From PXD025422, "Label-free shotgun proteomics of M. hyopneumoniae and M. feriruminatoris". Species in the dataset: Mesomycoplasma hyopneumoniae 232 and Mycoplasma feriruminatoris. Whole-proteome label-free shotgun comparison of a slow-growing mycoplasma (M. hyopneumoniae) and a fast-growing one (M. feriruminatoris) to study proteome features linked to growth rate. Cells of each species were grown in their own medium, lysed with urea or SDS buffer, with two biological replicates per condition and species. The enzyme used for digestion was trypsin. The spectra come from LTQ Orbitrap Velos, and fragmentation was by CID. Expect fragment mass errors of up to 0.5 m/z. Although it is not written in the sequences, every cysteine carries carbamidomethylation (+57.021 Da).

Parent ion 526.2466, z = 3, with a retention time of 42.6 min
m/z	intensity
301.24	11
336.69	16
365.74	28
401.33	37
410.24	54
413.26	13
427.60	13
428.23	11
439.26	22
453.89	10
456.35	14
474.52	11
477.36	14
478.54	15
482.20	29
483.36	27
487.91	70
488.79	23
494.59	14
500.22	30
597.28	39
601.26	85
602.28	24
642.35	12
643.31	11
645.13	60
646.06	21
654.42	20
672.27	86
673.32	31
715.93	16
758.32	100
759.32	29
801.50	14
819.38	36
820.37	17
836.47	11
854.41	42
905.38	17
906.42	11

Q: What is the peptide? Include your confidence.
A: DERDEIFATSHEK, probability 0.99

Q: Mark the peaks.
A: y5 2+ at 301.24; y6 2+ at 336.69; y7-H2O 2+ or b3 at 401.33; y7 2+ at 410.24; y3 at 413.26; y12 3+ at 487.91; y4 at 500.22; y5 at 601.26; y5 isotope at 602.28; b11-H2O 2+ at 642.35; b5 at 645.13; b5 isotope at 646.06; y6 at 672.27; y6 isotope at 673.32; b12 2+ at 715.93; b6 at 758.32; b6 isotope at 759.32; y7 at 819.38; y7 isotope at 820.37; b7 at 905.38; b7 isotope at 906.42

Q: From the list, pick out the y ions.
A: y3, y4, y5, y6, y7 and y12.

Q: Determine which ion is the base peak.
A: m/z 758.32 corresponds to b6, i.e. the first 6 residues (DERDEI), charge 1+.

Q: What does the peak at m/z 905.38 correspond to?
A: Assignment for m/z 905.38: b7, i.e. the first 7 residues (DERDEIF), charge 1+.

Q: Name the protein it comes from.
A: Protein translocase subunit SecA (secA, Q601A7, Mesomycoplasma hyopneumoniae), residues 399 to 411.